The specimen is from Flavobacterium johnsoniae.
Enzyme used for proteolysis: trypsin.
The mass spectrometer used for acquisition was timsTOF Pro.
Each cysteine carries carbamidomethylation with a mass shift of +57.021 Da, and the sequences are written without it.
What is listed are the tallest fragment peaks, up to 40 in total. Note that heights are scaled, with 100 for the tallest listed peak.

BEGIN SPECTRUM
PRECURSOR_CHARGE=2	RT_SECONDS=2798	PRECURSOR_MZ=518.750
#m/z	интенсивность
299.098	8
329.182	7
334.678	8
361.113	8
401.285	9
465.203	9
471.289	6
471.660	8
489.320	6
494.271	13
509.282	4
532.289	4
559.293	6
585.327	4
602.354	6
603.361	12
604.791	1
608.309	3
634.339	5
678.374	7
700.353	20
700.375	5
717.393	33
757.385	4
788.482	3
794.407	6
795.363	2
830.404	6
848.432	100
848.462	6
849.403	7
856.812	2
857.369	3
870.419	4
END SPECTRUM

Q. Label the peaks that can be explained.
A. {"y3": 401.285, "y5": 602.354, "y6": 717.393, "y7": 848.432, "y4-17": 471.289, "y5-17": 585.327, "y6-17": 700.353, "y7-18": 830.404}

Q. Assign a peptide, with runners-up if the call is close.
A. GMMDNSIIR
Confidence: 99%
Other candidates: n/a